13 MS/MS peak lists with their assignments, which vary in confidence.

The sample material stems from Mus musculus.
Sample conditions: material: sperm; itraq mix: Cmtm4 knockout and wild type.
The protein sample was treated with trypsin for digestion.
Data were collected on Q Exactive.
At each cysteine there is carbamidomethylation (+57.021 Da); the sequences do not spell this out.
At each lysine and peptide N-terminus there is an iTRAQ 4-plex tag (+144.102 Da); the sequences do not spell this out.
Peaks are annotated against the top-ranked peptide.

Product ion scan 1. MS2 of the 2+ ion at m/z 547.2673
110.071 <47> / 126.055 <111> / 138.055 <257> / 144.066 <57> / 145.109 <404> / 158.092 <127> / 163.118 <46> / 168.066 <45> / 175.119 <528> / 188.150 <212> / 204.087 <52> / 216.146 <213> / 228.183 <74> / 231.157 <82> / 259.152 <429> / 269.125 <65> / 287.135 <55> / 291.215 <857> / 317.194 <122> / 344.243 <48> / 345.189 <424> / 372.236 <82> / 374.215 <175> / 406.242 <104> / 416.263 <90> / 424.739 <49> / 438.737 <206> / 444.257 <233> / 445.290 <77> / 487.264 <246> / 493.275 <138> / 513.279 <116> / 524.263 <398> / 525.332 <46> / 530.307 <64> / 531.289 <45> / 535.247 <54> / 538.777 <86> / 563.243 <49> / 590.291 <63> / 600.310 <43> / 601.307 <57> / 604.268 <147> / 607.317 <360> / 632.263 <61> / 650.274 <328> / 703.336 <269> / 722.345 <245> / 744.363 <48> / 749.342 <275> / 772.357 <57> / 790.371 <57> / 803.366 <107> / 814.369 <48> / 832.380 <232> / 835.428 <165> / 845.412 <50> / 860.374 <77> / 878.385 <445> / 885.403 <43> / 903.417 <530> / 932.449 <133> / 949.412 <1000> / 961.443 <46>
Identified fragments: 145.109 is cleaved tag, 158.092 is y(1)-NH3, 175.119 is y(1), 188.150 is a(1), 216.146 is b(1), 287.135 is y(2)-NH3, 317.194 is a(2), 345.189 is b(2), 416.263 is a(3), 444.257 is b(3), 513.279 is b(4)-H2O, 531.289 is b(4), 563.243 is y(5), 600.310 is b(5)-H2O, 632.263 is y(6)-H2O, 650.274 is y(6), 749.342 is y(7), 772.357 is b(7)-H2O, 790.371 is b(7), 860.374 is y(8)-H2O, 878.385 is y(8)
Possible sequences: {"AEVSSGS[Formyl]ER": 0.45, "AEVSS[Formyl]GSER": 0.40, "anything else": 0.15}
The fragments leave the site open.
Measured neutral mass: 1092.520 Da

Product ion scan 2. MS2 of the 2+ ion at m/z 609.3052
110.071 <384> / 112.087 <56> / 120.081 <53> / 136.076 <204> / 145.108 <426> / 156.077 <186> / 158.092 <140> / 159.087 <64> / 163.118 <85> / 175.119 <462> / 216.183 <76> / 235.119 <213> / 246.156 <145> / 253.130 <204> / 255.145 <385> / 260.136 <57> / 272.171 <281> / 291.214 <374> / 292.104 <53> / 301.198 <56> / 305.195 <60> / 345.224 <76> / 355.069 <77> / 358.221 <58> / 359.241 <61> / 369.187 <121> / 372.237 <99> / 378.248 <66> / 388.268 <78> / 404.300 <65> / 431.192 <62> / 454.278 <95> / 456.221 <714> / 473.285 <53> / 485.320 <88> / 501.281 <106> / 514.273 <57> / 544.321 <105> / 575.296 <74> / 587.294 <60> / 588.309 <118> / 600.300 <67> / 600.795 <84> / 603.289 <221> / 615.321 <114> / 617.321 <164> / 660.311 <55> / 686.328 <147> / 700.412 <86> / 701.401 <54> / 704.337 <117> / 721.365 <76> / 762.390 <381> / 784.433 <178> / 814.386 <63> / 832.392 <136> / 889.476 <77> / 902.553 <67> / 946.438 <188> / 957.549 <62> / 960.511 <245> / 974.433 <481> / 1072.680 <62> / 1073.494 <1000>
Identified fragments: 112.087 is imm. R-NH3, 120.081 is imm. F, 145.108 is cleaved tag, 158.092 is y(1)-NH3, 175.119 is y(1), 216.183 is a(1), 255.145 is y(2)-NH3, 272.171 is y(2), 369.187 is y(3)-NH3, 456.221 is b(3), 514.273 is y(4), 575.296 is a(4), 600.300 is precursor-H2O++, 600.795 is precursor-NH3++, 603.289 is b(4), 615.321 is y(5), 686.328 is b(5)-H2O, 704.337 is b(5), 762.390 is y(6), 814.386 is b(6)-H2O, 832.392 is b(6), 946.438 is b(7), 974.433 is y(8)
Possible sequences: {"VN[Ammonia-loss]DFTQNPR": 0.55, "anything else": 0.45}
Measured neutral mass: 1216.596 Da

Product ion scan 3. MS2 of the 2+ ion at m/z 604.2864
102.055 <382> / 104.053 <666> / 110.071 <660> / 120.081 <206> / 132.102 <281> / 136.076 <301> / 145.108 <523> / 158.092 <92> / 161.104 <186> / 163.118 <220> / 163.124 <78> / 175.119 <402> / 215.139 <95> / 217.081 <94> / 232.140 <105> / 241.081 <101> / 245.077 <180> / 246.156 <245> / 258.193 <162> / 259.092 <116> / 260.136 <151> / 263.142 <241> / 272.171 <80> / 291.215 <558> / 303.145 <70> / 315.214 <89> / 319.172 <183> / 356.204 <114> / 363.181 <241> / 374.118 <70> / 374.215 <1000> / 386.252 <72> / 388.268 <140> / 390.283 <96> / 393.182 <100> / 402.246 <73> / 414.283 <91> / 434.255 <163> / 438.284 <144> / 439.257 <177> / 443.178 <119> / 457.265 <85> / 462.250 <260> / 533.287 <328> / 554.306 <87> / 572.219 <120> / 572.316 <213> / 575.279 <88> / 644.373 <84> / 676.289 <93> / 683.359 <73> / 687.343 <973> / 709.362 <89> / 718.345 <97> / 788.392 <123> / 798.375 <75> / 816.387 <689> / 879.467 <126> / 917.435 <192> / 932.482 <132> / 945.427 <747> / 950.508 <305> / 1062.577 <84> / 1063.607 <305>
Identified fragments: 102.055 is imm. E, 104.053 is imm. M, 132.102 is y(1), 145.108 is cleaved tag, 246.156 is b(1), 263.142 is y(2), 356.204 is b(2)-H2O, 374.118 is internal-DEE, 374.215 is b(2), 443.178 is internal-PTDE, 554.306 is b(4)-H2O, 572.219 is internal-PTDEE, 572.316 is b(4), 687.343 is b(5), 788.392 is a(6), 798.375 is b(6)-H2O, 816.387 is b(6), 917.435 is a(7), 945.427 is b(7)
Possible sequences: {"TQPTDEEML": 0.99}
Modified residues: only the fixed ones | Chemical formula: C47[13C]3H82N11[15N]O20S | Measured neutral mass: 1206.558 Da

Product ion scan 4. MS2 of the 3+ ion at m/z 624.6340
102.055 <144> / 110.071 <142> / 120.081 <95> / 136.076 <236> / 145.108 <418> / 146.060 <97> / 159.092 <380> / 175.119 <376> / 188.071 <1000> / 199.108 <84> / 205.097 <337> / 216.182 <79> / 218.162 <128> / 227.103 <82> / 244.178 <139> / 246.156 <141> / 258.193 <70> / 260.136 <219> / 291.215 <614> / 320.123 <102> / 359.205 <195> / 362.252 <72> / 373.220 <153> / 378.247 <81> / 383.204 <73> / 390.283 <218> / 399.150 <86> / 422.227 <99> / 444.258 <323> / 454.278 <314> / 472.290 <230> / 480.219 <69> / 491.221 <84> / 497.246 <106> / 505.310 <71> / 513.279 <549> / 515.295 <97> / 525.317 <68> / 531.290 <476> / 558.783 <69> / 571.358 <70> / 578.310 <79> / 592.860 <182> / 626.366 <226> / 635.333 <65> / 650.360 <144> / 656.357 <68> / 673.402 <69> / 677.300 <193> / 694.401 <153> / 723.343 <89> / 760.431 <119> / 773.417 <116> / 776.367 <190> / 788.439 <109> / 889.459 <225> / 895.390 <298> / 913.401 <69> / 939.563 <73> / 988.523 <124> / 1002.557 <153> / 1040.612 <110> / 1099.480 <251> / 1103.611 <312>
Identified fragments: 102.055 is imm. E, 145.108 is cleaved tag, 159.092 is imm. W, 205.097 is y(1), 216.182 is a(1), 244.178 is b(1), 320.123 is y(2), 373.220 is b(2), 383.204 is internal-PER, 399.150 is internal-PEGD, 444.258 is b(3), 497.246 is internal-PERN, 513.279 is b(4)-H2O, 531.290 is b(4), 578.310 is b(9)++, 626.366 is b(5)-H2O, 635.333 is b(10)++, 723.343 is internal-PERNPE, 773.417 is b(6), 1099.480 is y(9)
Possible sequences: {"VEASIEPERNPEGDW": 0.99}
Modified residues: only the fixed ones | Chemical formula: C78[13C]3H122N21[15N]O29 | Measured neutral mass: 1870.880 Da

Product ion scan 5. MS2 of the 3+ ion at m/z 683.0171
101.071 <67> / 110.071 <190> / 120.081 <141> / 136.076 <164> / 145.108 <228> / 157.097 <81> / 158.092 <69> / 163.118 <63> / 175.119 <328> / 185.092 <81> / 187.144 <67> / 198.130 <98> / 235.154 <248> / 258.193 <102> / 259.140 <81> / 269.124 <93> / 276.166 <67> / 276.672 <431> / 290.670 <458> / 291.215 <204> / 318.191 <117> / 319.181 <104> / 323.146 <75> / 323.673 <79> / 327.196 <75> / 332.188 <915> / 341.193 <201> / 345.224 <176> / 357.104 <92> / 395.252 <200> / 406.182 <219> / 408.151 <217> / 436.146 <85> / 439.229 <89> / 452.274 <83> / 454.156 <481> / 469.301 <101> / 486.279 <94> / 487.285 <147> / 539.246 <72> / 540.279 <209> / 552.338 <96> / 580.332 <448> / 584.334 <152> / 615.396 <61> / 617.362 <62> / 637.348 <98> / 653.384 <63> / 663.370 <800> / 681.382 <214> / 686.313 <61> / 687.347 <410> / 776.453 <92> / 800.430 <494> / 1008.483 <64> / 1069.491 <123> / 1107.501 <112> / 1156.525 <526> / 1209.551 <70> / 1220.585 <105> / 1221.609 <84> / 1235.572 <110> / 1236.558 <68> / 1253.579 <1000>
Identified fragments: 101.071 is imm. Q, 110.071 is imm. H, 120.081 is imm. F, 136.076 is imm. Y, 145.108 is cleaved tag, 157.097 is internal-PS-CO, 158.092 is y(1)-NH3, 175.119 is y(1), 185.092 is internal-PS, 198.130 is b(2)++, 258.193 is b(1), 259.140 is y(2)-NH3, 276.166 is y(2), 290.670 is b(4)++, 323.146 is internal-HGQ, 332.188 is b(5)-H2O++, 341.193 is b(5)++, 357.104 is internal-SDGN[Ammonia-loss], 395.252 is b(2), 439.229 is y(3), 452.274 is b(3), 454.156 is internal-PSDGN[Ammonia-loss], 540.279 is y(4), 552.338 is a(4), 580.332 is b(4), 653.384 is a(5), 663.370 is b(5)-H2O, 681.382 is b(5), 687.347 is y(5), 776.453 is b(6)-H2O, 800.430 is y(6), 1069.491 is y(9), 1156.525 is y(10), 1235.572 is y(11)-H2O, 1236.558 is y(11)-NH3, 1253.579 is y(11)
Possible sequences: {"IHGQTIPSDGN[Ammonia-loss]IFTYTR": 0.70, "anything else": 0.30}
Measured neutral mass: 2046.029 Da

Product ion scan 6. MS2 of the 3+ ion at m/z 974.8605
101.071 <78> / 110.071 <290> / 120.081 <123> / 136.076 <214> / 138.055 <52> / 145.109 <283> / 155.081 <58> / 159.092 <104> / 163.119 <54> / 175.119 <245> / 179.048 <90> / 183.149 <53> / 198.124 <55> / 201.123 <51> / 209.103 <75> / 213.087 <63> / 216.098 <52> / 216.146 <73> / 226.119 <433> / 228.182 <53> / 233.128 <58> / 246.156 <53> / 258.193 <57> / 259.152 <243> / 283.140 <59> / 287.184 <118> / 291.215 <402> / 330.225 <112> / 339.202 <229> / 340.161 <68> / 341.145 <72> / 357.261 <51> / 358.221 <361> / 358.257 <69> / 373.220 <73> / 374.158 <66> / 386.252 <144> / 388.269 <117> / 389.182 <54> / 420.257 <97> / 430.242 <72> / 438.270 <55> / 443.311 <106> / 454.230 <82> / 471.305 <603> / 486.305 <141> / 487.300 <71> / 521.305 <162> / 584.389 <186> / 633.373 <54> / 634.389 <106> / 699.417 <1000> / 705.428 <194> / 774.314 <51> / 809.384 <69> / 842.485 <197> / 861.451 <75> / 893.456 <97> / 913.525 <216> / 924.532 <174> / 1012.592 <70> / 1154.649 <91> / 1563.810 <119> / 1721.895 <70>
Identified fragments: 101.071 is imm. Q, 110.071 is imm. H, 145.109 is cleaved tag, 198.124 is internal-PQ-CO, 209.103 is internal-AH, 213.087 is internal-DP, 216.098 is internal-GAS, 226.119 is internal-PQ, 259.152 is b(1), 291.215 is y(1), 330.225 is a(2), 339.202 is internal-PQL, 341.145 is internal-DPQ, 358.221 is b(2), 420.257 is y(2), 438.270 is internal-PQLV, 443.311 is a(3), 454.230 is internal-LDPQ, 471.305 is b(3), 521.305 is y(3), 584.389 is b(4), 634.389 is y(4), 699.417 is b(5), 705.428 is y(5), 842.485 is y(6), 893.456 is y(17)++, 913.525 is y(7), 924.532 is b(7), 1012.592 is y(8)
Possible sequences: {"NVLLDPQLVP[Oxidation]GGGASEMAVAHALTEK with an M+1 precursor": 0.70, "NVLLDPQLVPGGGASEM[Oxidation]AVAHALTEK with an M+1 precursor": 0.30}
The fragments leave the site open.
Measured neutral mass: 2921.560 Da (M+1 peak)

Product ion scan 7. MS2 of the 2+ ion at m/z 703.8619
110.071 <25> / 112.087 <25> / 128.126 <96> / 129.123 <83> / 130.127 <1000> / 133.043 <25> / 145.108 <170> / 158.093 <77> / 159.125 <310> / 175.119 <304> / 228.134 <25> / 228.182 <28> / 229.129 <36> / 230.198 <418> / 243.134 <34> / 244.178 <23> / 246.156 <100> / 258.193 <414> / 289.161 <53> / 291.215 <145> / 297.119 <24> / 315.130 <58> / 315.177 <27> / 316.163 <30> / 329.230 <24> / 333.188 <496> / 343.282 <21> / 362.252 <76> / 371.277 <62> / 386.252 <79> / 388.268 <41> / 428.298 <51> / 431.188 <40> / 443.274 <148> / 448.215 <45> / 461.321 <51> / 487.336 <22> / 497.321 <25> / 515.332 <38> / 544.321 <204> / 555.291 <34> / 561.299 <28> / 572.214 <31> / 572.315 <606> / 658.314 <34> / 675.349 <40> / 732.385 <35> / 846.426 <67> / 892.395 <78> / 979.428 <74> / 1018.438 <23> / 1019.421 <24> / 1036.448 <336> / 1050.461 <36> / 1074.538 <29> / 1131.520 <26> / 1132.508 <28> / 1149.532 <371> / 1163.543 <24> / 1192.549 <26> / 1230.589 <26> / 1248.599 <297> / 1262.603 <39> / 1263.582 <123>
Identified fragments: 112.087 is imm. R-NH3, 133.043 is imm. C(cam), 145.108 is cleaved tag, 158.093 is y(1)-NH3, 175.119 is y(1), 228.134 is internal-NL, 229.129 is y(2)-NH3, 230.198 is a(1), 246.156 is y(2), 258.193 is b(1), 315.177 is y(3)-H2O, 316.163 is y(3)-NH3, 333.188 is y(3), 343.282 is a(2), 371.277 is b(2), 428.298 is b(3), 431.188 is y(4)-NH3, 448.215 is y(4), 487.336 is a(4), 497.321 is b(4)-H2O, 515.332 is b(4), 561.299 is y(5), 658.314 is y(6)-NH3, 675.349 is y(6), 732.385 is b(6), 846.426 is b(7), 892.395 is y(8), 979.428 is y(9), 1018.438 is y(10)-H2O, 1019.421 is y(10)-NH3, 1036.448 is y(10), 1074.538 is b(9), 1131.520 is y(11)-H2O, 1132.508 is y(11)-NH3, 1149.532 is y(11)
Possible sequences: {"IIGSGCNLDSAR": 0.75, "anything else": 0.25}
Measured neutral mass: 1405.709 Da

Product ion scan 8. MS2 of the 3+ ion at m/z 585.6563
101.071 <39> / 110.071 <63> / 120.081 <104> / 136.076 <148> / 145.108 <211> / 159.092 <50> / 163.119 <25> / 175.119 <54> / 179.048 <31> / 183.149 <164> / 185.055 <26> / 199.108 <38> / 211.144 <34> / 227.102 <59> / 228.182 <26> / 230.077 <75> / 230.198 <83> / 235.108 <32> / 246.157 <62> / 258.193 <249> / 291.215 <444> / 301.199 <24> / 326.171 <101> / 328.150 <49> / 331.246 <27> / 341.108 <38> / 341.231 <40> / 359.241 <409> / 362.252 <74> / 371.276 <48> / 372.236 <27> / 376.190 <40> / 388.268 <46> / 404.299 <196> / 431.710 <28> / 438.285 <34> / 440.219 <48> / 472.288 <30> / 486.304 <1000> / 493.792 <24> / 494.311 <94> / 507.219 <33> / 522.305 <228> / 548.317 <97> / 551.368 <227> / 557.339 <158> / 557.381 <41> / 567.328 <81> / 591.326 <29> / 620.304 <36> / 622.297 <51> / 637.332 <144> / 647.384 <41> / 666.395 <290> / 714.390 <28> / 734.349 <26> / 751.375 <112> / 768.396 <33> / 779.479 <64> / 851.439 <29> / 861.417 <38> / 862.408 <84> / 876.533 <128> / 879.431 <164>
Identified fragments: 101.071 is imm. Q, 120.081 is imm. F, 136.076 is imm. Y, 145.108 is cleaved tag, 183.149 is internal-PI-CO, 211.144 is internal-PI, 230.077 is internal-N[Deamidated]N, 246.157 is b(1), 291.215 is y(1), 326.171 is internal-PID, 331.246 is a(2), 341.231 is b(2)-H2O, 359.241 is b(2), 376.190 is internal-IDF, 404.299 is y(2), 493.792 is y(7)-H2O++, 494.311 is a(3), 522.305 is b(3), 551.368 is y(3), 620.304 is b(4)-NH3, 637.332 is b(4), 666.395 is y(4), 734.349 is b(5)-NH3, 751.375 is b(5), 779.479 is y(5), 851.439 is a(6), 861.417 is b(6)-H2O, 862.408 is b(6)-NH3, 876.533 is y(6), 879.431 is b(6)
Possible sequences: {"TLYN[Deamidated]NQPIDFLK": 0.98}
Modified residues: deamidation on N4 | Chemical formula: C76[13C]6H127N17[15N]2O23 | Measured neutral mass: 1753.947 Da

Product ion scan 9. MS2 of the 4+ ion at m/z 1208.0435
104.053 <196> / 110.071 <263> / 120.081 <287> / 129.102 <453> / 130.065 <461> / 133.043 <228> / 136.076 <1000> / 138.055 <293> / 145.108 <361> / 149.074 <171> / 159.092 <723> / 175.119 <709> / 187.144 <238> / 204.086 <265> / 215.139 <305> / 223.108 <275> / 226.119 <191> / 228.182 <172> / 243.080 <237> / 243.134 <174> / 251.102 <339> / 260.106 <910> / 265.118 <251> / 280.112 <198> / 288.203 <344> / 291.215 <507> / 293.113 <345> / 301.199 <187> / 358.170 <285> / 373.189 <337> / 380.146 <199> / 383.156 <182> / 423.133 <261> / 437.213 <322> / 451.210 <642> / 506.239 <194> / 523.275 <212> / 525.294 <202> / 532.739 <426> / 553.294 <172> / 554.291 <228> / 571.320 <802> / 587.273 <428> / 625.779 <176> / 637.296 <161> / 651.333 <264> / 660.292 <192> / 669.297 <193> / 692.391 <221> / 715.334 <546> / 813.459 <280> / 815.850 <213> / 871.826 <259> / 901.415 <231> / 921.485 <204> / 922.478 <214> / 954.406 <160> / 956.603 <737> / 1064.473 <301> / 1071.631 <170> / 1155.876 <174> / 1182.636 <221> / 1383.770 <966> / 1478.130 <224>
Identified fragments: 104.053 is imm. M, 110.071 is imm. H, 120.081 is imm. F, 133.043 is imm. C(cam), 136.076 is imm. Y, 145.108 is cleaved tag, 159.092 is imm. W, 175.119 is y(1), 215.139 is internal-EL-CO, 223.108 is internal-SY-CO, 243.134 is internal-EL, 251.102 is internal-SY, 265.118 is internal-YT, 288.203 is y(2), 293.113 is internal-YE, 358.170 is b(5)++, 380.146 is internal-SYE, 423.133 is internal-CFD, 451.210 is b(6)++, 523.275 is b(4)-CH4SO, 532.739 is b(7)++, 554.291 is y(5)-NH3, 571.320 is y(5), 587.273 is b(4), 625.779 is b(8)++, 651.333 is b(5)-CH4SO, 660.292 is b(9)-H2O++, 669.297 is b(9)++, 692.391 is y(11)++, 715.334 is b(5), 813.459 is internal-PTNDLK, 901.415 is b(6), 956.603 is y(7), 1064.473 is b(7), 1071.631 is y(8), 1383.770 is y(11)
Possible sequences: {"TM[Oxidation]GHQWYWSYEYTDYEDLCFDSYMIPTNDLKPGELR with an M+1 precursor": 0.85, "anything else": 0.15}
Modified residues: oxidation on M2 | Chemical formula: C213[13C]6H307N49[15N]2O67S3 | Measured neutral mass: 4828.145 Da (M+1 peak)

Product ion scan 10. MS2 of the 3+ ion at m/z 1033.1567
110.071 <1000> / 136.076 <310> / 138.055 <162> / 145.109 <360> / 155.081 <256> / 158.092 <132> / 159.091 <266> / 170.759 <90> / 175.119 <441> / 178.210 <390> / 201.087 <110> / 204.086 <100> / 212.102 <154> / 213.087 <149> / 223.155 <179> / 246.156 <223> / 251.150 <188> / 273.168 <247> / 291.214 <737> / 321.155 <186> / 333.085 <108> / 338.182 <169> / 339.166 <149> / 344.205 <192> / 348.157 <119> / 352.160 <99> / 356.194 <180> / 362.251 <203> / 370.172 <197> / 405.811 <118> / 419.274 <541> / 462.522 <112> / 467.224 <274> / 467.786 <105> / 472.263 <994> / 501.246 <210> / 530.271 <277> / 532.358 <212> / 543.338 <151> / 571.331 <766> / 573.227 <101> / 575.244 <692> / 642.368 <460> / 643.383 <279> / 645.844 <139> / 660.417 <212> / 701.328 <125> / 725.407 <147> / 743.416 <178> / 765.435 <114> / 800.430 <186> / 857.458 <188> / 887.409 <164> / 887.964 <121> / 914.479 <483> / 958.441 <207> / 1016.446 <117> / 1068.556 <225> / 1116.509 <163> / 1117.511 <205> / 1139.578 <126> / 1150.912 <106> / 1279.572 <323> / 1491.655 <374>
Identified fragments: 136.076 is imm. Y, 145.109 is cleaved tag, 155.081 is internal-GP, 158.092 is y(1)-NH3, 159.091 is imm. W, 175.119 is y(1), 201.087 is internal-AE, 212.102 is internal-GGP, 213.087 is internal-PD, 273.168 is b(1), 321.155 is y(2)-NH3, 338.182 is y(2), 339.166 is internal-PPGS, 344.205 is b(2), 370.172 is internal-PGSQ, 467.224 is internal-PPGSQ, 472.263 is b(3), 501.246 is y(3), 543.338 is a(4), 571.331 is b(4), 642.368 is b(5), 701.328 is y(5), 725.407 is b(6)-H2O, 743.416 is b(6), 800.430 is b(7), 857.458 is b(8), 887.409 is y(6), 914.479 is b(9), 958.441 is y(7), 1068.556 is b(11), 1116.509 is y(9), 1117.511 is y(9) M+1, 1279.572 is y(10), 1491.655 is y(12)
Possible sequences: {"QAQVATGGGPGAPPGSQPDYSAAWAEYYR with an M+1 precursor": 0.98}
Modified residues: only the fixed ones | Chemical formula: C135[13C]3H198N37[15N]O44 | Measured neutral mass: 3096.448 Da (M+1 peak)

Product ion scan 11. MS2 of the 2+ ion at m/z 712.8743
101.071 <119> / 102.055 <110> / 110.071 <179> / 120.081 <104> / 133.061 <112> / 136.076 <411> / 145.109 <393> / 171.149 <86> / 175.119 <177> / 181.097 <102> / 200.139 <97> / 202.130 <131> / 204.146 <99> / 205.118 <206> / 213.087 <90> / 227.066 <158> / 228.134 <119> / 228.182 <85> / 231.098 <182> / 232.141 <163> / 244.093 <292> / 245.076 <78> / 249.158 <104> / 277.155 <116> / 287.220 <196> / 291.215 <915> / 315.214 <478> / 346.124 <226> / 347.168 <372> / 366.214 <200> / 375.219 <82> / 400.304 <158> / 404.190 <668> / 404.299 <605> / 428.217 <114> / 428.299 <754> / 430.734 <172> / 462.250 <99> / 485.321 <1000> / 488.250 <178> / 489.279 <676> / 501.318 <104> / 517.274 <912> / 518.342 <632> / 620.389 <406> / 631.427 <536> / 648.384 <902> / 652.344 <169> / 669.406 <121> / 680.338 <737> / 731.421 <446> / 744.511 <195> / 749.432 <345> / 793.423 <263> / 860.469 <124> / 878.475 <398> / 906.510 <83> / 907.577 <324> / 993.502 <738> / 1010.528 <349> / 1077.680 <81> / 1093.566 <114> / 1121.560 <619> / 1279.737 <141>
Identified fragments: 101.071 is imm. Q, 102.055 is imm. E, 136.076 is imm. Y, 145.109 is cleaved tag, 202.130 is b(1), 205.118 is y(2), 287.220 is a(2), 315.214 is b(2), 346.124 is internal-TED, 400.304 is a(3), 428.299 is b(3), 485.321 is b(4), 620.389 is a(5), 648.384 is b(5), 731.421 is b(6)-H2O, 749.432 is b(6), 860.469 is b(7)-H2O, 878.475 is b(7), 993.502 is b(8), 1093.566 is a(9), 1121.560 is b(9)
Possible sequences: {"GILGYTEDQVVS": 0.99}
Modified residues: only the fixed ones | Chemical formula: C60[13C]3H101N14[15N]O22 | Measured neutral mass: 1423.734 Da

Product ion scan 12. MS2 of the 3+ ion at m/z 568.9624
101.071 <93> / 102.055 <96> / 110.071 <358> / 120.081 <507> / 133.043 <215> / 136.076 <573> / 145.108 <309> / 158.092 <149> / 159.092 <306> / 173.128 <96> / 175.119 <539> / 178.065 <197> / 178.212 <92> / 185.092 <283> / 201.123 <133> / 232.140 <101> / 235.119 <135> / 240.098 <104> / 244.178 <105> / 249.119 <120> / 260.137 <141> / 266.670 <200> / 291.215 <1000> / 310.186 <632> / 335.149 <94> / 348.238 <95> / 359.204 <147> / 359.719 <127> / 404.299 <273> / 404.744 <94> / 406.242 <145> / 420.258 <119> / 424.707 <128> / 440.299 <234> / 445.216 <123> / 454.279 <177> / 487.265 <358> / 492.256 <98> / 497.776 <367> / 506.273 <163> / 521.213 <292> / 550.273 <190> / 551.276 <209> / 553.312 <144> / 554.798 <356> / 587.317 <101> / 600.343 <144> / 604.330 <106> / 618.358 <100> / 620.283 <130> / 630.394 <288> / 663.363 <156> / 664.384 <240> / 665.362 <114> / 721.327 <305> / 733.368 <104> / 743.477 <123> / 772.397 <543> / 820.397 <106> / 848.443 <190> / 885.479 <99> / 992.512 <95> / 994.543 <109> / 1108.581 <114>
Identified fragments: 101.071 is imm. Q, 102.055 is imm. E, 133.043 is imm. C(cam), 145.108 is cleaved tag, 158.092 is y(1)-NH3, 175.119 is y(1), 232.140 is a(1), 260.137 is b(1), 335.149 is y(2), 359.204 is b(2), 487.265 is b(3), 521.213 is y(4), 600.343 is b(4), 620.283 is y(5), 721.327 is y(6), 772.397 is b(6), 820.397 is y(7), 885.479 is b(7)
Possible sequences: {"DVQIGDIVTVGECR": 0.99}
Modified residues: only the fixed ones | Chemical formula: C68[13C]3H121N20[15N]O25S | Measured neutral mass: 1703.865 Da

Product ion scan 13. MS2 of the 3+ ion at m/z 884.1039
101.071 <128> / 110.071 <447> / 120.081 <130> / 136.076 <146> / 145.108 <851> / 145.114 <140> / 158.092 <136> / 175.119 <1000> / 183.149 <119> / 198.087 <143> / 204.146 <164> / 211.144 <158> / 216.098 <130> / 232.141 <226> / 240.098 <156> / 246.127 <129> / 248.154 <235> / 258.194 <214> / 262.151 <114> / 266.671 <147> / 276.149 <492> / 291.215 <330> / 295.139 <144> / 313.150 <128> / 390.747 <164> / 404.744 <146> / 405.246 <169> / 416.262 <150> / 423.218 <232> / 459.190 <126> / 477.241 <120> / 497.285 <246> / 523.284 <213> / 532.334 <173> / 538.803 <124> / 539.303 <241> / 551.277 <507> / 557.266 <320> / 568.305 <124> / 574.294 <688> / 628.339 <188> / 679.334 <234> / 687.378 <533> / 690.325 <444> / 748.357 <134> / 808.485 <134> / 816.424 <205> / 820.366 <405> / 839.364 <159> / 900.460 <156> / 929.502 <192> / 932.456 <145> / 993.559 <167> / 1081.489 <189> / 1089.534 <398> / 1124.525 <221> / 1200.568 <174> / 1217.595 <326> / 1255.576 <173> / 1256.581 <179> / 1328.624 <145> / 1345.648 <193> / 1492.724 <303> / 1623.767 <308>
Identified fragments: 101.071 is imm. Q, 110.071 is imm. H, 136.076 is imm. Y, 145.108 is cleaved tag, 158.092 is y(1)-NH3, 175.119 is y(1), 204.146 is a(1), 232.141 is b(1), 262.151 is y(2), 459.190 is internal-PTME, 690.325 is b(5), 900.460 is b(7), 1124.525 is y(10), 1200.568 is y(22)-NH3++, 1255.576 is y(11), 1256.581 is y(11) M+1
Possible sequences: {"SPTMEPLLATAHMSQSTAQYPSR with an M+2 precursor": 0.80, "anything else": 0.20}
Measured neutral mass: 2649.290 Da (M+2 peak)